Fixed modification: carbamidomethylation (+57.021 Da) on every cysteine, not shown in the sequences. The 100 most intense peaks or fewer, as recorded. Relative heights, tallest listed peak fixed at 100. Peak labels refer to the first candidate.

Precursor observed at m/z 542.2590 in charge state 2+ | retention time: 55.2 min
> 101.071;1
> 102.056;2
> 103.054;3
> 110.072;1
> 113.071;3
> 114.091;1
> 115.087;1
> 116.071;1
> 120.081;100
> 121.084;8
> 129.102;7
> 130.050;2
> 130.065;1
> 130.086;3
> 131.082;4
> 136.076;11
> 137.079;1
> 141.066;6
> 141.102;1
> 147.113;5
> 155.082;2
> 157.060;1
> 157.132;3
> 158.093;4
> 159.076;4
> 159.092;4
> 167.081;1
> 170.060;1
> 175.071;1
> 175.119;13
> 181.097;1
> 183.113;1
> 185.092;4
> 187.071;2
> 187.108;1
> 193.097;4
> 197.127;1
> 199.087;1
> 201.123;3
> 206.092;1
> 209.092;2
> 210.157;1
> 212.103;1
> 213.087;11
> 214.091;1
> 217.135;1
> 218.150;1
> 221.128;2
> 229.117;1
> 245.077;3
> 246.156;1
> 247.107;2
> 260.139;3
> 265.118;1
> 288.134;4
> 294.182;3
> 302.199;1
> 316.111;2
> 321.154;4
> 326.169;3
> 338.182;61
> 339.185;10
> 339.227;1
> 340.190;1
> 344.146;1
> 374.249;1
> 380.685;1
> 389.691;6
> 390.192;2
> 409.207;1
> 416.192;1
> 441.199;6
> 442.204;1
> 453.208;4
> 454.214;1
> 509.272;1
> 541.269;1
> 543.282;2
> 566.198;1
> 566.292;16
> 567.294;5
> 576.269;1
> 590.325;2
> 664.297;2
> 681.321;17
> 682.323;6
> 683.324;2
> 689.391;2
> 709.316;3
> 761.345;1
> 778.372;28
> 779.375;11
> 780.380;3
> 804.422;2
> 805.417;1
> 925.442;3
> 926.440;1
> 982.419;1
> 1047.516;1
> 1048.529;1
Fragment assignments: Imm-F (120.081), Imm-F 13C (121.084), a2 (131.082), Imm-Y (136.076), Imm-Y 13C (137.079), b2-H2O (141.066), y1-NH3 (158.093), b2 (159.076), y1 (175.119), internal PD-CO (185.092), internal DL-CO (201.123), internal PD (213.087), internal PD 13C (214.091), internal DL (229.117), b3-H2O (288.134), y2-NH3 (321.154), internal PDL (326.169), y2 (338.182), y2 13C (339.185), y2 13C2 (340.190), internal DLD (344.146), y6-H2O^2+ (380.685), y6^2+ (389.691), y6^2+ 13C (390.192), internal PDLD (441.199), internal PDLD 13C (442.204), y3 (453.208), y3 13C (454.214), y4 (566.292), y4 13C (567.294), y5-NH3 (664.297), y5 (681.321), y5 13C (682.323), y5 13C2 (683.324), y6-NH3 (761.345), y6 (778.372), y6 13C (779.375), y6 13C2 (780.380), y7 (925.442), y7 13C (926.440)
Candidate: GTFPDLDYR (prob. 0.99)
Modified residues: none
Formula: C49H70N12O16
Theoretical neutral mass: 1082.5033 Da
Backbone bonds with an ion: 7 of 8
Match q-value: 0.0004
Organism: Phaeodactylum tricornutum
Neutral mass: 1082.503 Da
Order not fixed by the main ion series: G1-T2

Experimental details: Species: Phaeodactylum tricornutum. Recorded for this sample: strain: Pt1 CCMP2561; material: cells; time: 7 days. Digest: trypsin. Tandem mass spectra were obtained on Q Exactive HF by means of HCD fragmentation.